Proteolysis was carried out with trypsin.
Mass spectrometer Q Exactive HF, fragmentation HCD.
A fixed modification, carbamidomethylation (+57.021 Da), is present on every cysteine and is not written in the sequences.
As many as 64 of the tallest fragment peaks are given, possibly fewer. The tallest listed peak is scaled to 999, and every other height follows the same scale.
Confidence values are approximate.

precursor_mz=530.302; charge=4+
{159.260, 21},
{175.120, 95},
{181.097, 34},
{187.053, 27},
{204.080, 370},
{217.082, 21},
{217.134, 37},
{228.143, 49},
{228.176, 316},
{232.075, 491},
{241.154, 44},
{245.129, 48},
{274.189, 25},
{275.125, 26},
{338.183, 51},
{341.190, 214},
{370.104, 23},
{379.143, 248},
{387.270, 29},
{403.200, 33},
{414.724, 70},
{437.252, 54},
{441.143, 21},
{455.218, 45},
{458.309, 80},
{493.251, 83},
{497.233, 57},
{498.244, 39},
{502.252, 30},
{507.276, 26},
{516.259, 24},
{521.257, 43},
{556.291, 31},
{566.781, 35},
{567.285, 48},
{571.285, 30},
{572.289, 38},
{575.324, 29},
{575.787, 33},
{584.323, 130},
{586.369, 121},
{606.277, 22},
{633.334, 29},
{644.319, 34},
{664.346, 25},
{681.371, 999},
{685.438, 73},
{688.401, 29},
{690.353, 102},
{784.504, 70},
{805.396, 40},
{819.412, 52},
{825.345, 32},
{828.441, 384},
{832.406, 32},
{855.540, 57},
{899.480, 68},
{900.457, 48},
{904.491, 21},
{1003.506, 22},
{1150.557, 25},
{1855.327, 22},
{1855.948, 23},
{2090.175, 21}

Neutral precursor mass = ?
2117.179 Da, i.e. (m/z − 1.00728) × 4.

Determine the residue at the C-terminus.
Arginine (R).

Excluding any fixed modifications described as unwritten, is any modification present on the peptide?
No, nothing to report.

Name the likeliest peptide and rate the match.
HHQTTVTPTFIAVVQAIVR 99%

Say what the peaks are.
175.12 -> y1, 274.19 -> y2, 275.13 -> b2, 387.27 -> y3, 403.20 -> b7++, 458.31 -> y4, 493.25 -> b9-H2O++, 502.25 -> b9++, 566.78 -> b10-H2O++, 567.29 -> b10-H2O++ 13C, 575.79 -> b10++, 586.37 -> y5, 685.44 -> y6, 784.50 -> y7, 805.40 -> b7, 855.54 -> y8, 1003.51 -> b9, 1150.56 -> b10
Looks chimeric with: CAFPFVYR [z=2] - 232.08 -> b2, 338.18 -> y2, 379.14 -> b3, 437.25 -> y3, 584.32 -> y4, 681.37 -> y5, 828.44 -> y6, 899.48 -> y7